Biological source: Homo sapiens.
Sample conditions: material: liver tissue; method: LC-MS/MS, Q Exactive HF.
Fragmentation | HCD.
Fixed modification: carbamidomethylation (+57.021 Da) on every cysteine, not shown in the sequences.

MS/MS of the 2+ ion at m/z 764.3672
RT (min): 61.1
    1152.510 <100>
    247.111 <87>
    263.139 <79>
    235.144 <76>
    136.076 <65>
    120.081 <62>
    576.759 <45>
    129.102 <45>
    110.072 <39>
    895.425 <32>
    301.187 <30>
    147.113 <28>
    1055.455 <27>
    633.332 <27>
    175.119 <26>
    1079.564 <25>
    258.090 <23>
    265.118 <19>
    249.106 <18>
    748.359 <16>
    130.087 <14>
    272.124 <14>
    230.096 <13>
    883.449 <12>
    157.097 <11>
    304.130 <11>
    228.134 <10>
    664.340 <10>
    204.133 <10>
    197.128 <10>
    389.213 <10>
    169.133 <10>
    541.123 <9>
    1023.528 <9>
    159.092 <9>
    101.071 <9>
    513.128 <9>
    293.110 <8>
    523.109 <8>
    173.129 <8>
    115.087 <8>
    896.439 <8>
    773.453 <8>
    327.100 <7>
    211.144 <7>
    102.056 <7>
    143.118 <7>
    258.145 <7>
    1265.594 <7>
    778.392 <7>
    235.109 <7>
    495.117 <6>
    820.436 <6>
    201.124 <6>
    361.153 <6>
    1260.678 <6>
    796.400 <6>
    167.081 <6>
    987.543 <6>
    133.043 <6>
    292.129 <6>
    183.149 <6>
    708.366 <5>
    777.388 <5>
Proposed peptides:
- YVIPCFDSVNSAR | secure, 99%
Mods: only the fixed ones; Precursor mass error: +0.7 ppm; Cleavages seen: 7 of 12; Organism: Homo sapiens; Measured neutral mass: 1526.720 Da
Interpreted peaks: 120.081 is Imm-F, 133.043 is Imm-C(cam), 136.076 is Imm-Y, 175.119 is y1, 183.149 is internal-IP-CO, 211.144 is internal-IP, 230.096 is internal-PC-CO, 235.144 is a2, 258.090 is internal-PC, 263.139 is b2, 576.759 is y10++, 633.332 is y6, 748.359 is y7, 895.425 is y8, 1055.455 is y9, 1152.510 is y10, 1265.594 is y11